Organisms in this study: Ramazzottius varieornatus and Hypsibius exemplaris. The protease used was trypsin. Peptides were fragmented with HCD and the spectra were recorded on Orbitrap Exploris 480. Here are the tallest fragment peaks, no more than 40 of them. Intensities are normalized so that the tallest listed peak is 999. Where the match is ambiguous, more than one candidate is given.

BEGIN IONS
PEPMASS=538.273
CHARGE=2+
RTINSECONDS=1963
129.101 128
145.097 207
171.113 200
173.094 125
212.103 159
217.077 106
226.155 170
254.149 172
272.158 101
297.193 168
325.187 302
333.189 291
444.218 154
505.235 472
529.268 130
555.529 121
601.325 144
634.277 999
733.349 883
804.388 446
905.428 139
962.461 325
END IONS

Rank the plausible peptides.
1. LGTAVEGDTGR	0.99

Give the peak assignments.
y3: 333.189
y5: 505.235
y6: 634.277
y7: 733.349
y8: 804.388
y9: 905.428
y10: 962.461
b2: 171.113
b3: 272.158
y9-H2O 2+: 444.218
b3-H2O: 254.149
b4-H2O: 325.187
parent-H2O 2+: 529.268

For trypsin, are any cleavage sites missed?
No missed cleavages.